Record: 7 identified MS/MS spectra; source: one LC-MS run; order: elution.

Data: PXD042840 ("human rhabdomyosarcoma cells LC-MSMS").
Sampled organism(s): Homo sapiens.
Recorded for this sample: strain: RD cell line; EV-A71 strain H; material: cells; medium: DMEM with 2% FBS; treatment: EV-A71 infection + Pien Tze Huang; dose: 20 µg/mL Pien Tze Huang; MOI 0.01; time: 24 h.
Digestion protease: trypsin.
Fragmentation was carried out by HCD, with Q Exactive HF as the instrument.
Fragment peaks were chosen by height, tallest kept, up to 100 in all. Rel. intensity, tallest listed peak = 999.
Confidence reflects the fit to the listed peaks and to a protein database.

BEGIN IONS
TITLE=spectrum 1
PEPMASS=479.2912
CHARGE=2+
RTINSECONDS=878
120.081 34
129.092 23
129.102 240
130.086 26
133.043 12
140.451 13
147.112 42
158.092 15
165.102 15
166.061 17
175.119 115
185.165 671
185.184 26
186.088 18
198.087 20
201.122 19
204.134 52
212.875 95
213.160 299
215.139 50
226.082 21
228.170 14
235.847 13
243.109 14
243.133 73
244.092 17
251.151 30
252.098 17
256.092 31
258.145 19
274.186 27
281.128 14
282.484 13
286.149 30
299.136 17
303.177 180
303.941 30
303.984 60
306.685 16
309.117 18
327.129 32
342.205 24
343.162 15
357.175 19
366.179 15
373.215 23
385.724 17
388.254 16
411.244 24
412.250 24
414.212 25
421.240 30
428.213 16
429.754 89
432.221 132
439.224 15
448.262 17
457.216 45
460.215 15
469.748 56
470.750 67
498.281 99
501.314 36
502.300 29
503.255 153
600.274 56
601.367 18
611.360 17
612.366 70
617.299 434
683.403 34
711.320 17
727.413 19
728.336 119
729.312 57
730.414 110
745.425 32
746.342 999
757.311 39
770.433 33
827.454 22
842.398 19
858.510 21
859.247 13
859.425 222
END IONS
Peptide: VKEVNLQK
Estimated probability: 90%
Mods: none
Elemental formula: C42H76N12O13
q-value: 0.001
Order taken from the database: none
Interpreted peaks: 129.102 = y1-H2O+, 730.414 = y6+, 429.754 = y7++, 147.112 = y1+, 683.403 = b6+, 421.240 = y7-NH3++, 502.300 = y4+, 130.086 = y1-NH3+, 342.205 = b6++, 858.510 = y7+, 258.145 = y2-NH3+, 601.367 = y5+, 388.254 = y3+, 228.170 = b2+
Probable co-eluting peptide: VLENAEGAR [z=2] - 175.119 = y1+, 213.160 = b2+, 303.177 = y3+, 432.221 = y4+, 503.255 = y5+, 617.299 = y6+, 746.342 = y7+, 859.425 = y8+

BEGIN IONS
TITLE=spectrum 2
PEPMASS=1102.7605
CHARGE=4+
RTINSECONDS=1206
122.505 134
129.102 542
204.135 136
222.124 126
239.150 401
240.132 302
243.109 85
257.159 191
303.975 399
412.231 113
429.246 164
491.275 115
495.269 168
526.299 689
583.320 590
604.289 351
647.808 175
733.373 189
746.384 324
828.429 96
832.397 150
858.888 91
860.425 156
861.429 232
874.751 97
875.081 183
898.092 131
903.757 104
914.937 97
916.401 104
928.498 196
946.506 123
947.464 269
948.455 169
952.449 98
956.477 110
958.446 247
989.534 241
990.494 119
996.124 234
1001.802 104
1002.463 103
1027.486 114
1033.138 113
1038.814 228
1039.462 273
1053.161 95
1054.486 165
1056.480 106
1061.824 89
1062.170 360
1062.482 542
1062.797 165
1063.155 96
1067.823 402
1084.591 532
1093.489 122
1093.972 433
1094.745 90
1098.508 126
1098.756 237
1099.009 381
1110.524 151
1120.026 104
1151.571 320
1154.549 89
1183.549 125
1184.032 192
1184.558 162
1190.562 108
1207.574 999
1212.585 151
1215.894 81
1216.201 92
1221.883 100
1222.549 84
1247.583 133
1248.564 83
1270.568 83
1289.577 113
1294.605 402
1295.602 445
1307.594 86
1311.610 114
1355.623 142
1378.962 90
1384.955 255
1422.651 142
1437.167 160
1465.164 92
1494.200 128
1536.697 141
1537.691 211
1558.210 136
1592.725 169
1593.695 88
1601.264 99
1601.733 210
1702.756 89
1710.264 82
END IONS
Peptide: KQPHGGQQKPSYGSGYQSHQGQQQSYNQSPYSNYGPPQGK
Estimated probability: 99%
Mods: none
Elemental formula: C190H275N59O64
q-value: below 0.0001
Order taken from the database: K1-Q2, P3-H4, G5-Q7, P10-Q17, H19-Q22, P37-Q38, G39-K40
Interpreted peaks: 1207.574 = y11+, 526.299 = y5+, 583.320 = y6+, 129.102 = y1-H2O+, 1295.602 = y12+ 13C, 1067.823 = b29+++, 1294.605 = y12+, 239.150 = b2-H2O+, 1099.009 = p-NH3++++ 13C2, 604.289 = y11++, 746.384 = y7+, 240.132 = b2-NH3+, 947.464 = y9+, 958.446 = b18++, 989.534 = b9+, 1098.756 = p-NH3++++ 13C, 996.124 = b27+++, 861.429 = b8+, 1038.814 = b28+++, 1537.691 = y14+ 13C, 257.159 = b2+, 733.373 = b7+, 875.081 = b24+++ 13C, 647.808 = y12++, 1592.725 = b29-NH3++, 495.269 = b9++, 429.246 = y4+, 860.425 = y8+, 1110.524 = y10+, 1422.651 = y13+, 1536.697 = y14+, 204.135 = y2+, 1247.583 = b23++, 1098.508 = p-NH3++++, 1183.549 = b22++, 1093.489 = y10-NH3+, 491.275 = b4+, 1311.610 = b24++, 1190.562 = y11-NH3+, 903.757 = b25+++, 914.937 = b17++, 874.751 = b24+++, 243.109 = internal NQ, 1710.264 = y31++

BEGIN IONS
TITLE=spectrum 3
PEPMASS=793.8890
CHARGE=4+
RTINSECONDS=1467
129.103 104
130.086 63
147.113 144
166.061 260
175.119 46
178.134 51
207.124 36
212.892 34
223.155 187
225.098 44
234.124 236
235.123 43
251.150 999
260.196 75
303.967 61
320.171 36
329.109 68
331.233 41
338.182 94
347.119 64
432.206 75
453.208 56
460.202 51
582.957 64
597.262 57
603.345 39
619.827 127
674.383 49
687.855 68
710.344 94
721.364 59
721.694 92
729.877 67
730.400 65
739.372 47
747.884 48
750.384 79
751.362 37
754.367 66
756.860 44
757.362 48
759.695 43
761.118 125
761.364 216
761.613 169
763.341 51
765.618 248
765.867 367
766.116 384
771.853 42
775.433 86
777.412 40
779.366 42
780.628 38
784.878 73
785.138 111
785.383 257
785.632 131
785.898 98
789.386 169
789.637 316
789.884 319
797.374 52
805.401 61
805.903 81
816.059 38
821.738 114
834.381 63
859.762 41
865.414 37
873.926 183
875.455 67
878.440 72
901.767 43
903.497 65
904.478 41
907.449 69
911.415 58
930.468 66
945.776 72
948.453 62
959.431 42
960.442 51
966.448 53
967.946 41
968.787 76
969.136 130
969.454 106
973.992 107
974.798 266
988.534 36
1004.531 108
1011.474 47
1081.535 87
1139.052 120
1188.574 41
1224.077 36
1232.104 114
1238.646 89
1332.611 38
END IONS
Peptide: LHSDSGISVDSQSLHDQQPHTQTASGQALK
Estimated probability: 99%
Mods: none
Elemental formula: C131H210N42O50
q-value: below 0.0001
Order taken from the database: S11-Q12, P19-H20, S25-Q27
Interpreted peaks: 251.150 = b2+, 766.116 = y29++++ 13C2, 765.867 = y29++++ 13C, 789.884 = p-NH3++++ 13C, 789.637 = p-NH3++++, 974.798 = y28+++, 765.618 = y29++++, 223.155 = a2+, 873.926 = y16++, 789.386 = p-H2O++++, 147.113 = y1+, 619.827 = y12++, 1139.052 = y21++, 821.738 = y23+++, 1232.104 = y23++, 1004.531 = y10+, 973.992 = y18++, 129.103 = y1-H2O+, 338.182 = b3+, 710.344 = b7+, 721.694 = y20+++ 13C, 1238.646 = y12+, 1081.535 = y20++, 775.433 = y8+, 805.903 = y15++ 13C, 260.196 = y2+, 878.440 = y25+++, 945.776 = y27+++, 907.449 = y26+++, 930.468 = y17++, 903.497 = y9+, 347.119 = internal SDSG, 582.957 = y16+++, 130.086 = y1-NH3+, 805.401 = y15++, 721.364 = y20+++, 597.262 = b6+, 453.208 = b4+, 797.374 = b8+, 674.383 = y7+, 747.884 = y14++, 757.362 = b21+++, 739.372 = y14-NH3++, 1011.474 = b10+, 225.098 = internal HS, 759.695 = y21+++, 779.366 = b8-H2O+, 959.431 = b18-NH3++, 967.946 = b18++, 1188.574 = y22++, 331.233 = y3+, 603.345 = y6+, 865.414 = y16-NH3++, 320.171 = b3-H2O+

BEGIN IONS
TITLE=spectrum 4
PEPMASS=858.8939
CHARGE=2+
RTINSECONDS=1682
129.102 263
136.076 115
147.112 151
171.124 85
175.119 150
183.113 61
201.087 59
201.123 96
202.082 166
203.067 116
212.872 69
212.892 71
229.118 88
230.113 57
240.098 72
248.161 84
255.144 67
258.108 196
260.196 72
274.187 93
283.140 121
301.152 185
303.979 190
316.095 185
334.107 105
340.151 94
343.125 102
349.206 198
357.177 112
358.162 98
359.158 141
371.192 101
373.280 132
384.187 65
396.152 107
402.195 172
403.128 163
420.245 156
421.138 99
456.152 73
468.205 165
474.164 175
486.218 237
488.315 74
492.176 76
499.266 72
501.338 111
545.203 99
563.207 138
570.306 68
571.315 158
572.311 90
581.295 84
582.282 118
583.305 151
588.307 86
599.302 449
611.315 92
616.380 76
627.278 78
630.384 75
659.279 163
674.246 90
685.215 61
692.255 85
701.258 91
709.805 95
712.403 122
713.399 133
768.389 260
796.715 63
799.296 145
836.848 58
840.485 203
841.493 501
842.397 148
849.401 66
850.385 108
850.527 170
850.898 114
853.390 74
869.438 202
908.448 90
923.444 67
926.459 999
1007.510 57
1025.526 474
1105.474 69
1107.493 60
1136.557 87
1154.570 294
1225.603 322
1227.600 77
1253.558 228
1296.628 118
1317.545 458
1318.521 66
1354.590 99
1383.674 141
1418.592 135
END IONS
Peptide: DSMSAAEVGTGQYATTK
Estimated probability: 99%
Mods: none
Elemental formula: C70H113N19O29S
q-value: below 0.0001
Order taken from the database: D1-S2, G11-Q12
Interpreted peaks: 926.459 = y9+, 1025.526 = y10+, 1225.603 = y12+, 1154.570 = y11+, 129.102 = y1-H2O+, 768.389 = y7+, 869.438 = y8+, 349.206 = y3+, 316.095 = b3-H2O+, 474.164 = b5-H2O+, 403.128 = b4-H2O+, 420.245 = y4+, 583.305 = y5+, 147.112 = y1+, 1383.674 = y14+, 359.158 = internal SAAE, 563.207 = b6+, 1296.628 = y13+, 203.067 = b2+, 136.076 = Y immonium, 357.177 = internal AEVG, 850.385 = p-NH3++, 334.107 = b3+, 371.192 = internal AAEV, 421.138 = b4+, 545.203 = b6-H2O+, 674.246 = b7-H2O+, 908.448 = y9-H2O+, 1136.557 = y11-H2O+, 692.255 = b7+, 248.161 = y2+, 492.176 = b5+, 1007.510 = y10-H2O+, 230.113 = internal SAA

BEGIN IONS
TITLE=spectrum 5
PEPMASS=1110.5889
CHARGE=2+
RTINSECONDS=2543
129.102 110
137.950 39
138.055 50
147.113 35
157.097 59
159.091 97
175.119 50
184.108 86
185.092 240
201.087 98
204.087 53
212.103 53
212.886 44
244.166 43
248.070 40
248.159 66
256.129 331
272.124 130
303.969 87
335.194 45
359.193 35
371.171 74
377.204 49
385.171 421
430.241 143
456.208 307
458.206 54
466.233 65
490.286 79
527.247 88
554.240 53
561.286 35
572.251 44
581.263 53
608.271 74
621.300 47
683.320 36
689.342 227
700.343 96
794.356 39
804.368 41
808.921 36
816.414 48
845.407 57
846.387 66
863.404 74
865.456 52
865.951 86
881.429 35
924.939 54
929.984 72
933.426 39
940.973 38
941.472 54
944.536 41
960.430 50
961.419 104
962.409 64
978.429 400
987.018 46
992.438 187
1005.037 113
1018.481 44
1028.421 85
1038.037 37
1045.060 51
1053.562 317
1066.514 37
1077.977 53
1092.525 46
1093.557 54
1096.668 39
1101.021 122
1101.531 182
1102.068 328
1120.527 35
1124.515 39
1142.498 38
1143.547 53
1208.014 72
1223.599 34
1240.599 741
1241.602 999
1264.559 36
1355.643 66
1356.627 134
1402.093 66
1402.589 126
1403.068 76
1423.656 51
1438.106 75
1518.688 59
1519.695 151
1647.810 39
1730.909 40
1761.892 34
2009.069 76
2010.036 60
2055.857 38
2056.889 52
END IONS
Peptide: NPPNQSSNERPPSLLVIETK
Estimated probability: 90%
Mods: none
Elemental formula: C95H158N28O33
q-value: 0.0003
Order taken from the database: P3-R10, P11-L15
Interpreted peaks: 1102.068 = p-NH3++, 1053.562 = y19++, 1005.037 = y18++, 129.102 = y1-H2O+, 184.108 = a2+, 865.951 = b16++, 490.286 = y4+, 2009.069 = y18+, 248.159 = y2+, 212.103 = b2+, 554.240 = b10-NH3++, 1045.060 = y19-NH3++, 377.204 = y3+, 816.414 = b15++, 987.018 = b18++, 1730.909 = b16+, 1124.515 = b10+, 1096.668 = y10+, 359.193 = y3-H2O+, 147.113 = y1+

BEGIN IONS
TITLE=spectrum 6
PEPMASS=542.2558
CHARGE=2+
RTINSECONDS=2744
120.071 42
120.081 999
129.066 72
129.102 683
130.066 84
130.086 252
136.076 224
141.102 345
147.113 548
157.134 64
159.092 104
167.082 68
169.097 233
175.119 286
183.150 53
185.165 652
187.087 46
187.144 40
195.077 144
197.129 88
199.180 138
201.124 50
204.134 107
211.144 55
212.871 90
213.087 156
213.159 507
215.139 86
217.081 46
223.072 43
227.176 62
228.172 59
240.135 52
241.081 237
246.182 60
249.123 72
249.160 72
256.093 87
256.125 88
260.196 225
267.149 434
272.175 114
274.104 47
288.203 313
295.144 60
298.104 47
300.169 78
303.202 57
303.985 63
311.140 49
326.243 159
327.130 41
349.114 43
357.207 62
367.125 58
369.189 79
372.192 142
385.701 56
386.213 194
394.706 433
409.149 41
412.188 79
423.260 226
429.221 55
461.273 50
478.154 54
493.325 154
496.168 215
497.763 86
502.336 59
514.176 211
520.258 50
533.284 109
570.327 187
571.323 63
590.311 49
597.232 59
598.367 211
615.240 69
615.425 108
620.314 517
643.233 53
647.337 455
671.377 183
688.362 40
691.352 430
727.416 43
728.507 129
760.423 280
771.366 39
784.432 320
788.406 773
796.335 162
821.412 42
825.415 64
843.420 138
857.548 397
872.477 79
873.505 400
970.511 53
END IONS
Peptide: [-17.0265]-QEGDTFYIK
Estimated probability: 99%
Mods: cyclisation to pyroglutamate on the N-terminus
Elemental formula: C50H70N10O17
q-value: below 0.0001
Order taken from the database: Q1-E2
Interpreted peaks: 120.081 = F immonium, 129.102 = y1-H2O+, 147.113 = y1+, 130.086 = y1-NH3+, 241.081 = b2+, 423.260 = y3+, 260.196 = y2+, 136.076 = Y immonium, 496.168 = b5-H2O+, 514.176 = b5+, 570.327 = y4+, 671.377 = y5+, 213.087 = a2+, 843.420 = y7+, 256.093 = internal GDT-H2O, 412.188 = internal TFY, 825.415 = y7-H2O+, 643.233 = b6-H2O+, 298.104 = b3+, 274.104 = internal GDT, 223.072 = b2-H2O+

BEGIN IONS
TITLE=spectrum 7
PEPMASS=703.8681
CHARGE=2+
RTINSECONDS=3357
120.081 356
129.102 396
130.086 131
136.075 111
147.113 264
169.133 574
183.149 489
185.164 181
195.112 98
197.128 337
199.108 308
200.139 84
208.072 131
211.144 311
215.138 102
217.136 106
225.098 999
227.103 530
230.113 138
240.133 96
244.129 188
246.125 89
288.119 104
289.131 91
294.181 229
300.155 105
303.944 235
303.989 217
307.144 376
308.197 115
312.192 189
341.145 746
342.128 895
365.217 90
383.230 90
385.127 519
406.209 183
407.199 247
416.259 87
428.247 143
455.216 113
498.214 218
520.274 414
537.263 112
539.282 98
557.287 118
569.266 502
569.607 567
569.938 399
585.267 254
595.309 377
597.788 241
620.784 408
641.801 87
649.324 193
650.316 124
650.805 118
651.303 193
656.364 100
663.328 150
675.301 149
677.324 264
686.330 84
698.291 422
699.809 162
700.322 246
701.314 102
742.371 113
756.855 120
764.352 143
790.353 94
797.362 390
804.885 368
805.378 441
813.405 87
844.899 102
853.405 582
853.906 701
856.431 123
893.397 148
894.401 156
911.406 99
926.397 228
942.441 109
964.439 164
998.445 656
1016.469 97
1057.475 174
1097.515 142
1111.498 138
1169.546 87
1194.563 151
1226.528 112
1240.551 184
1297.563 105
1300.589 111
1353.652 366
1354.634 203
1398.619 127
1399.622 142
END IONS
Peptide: LVPVSFEDPEFK
Estimated probability: 90%
Mods: none
Elemental formula: C67H99N13O20
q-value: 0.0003
Order taken from the database: L1-V2, E7-D8, P9-E10
Interpreted peaks: 998.445 = y8+, 520.274 = y4+, 129.102 = y1-H2O+, 120.081 = F immonium, 147.113 = y1+, 597.788 = y10++, 294.181 = y2+, 185.164 = a2+, 894.401 = y7-H2O+ 13C, 1194.563 = y10+, 893.397 = y7-H2O+, 764.352 = y6+, 1097.515 = y9+, 130.086 = y1-NH3+, 911.406 = y7+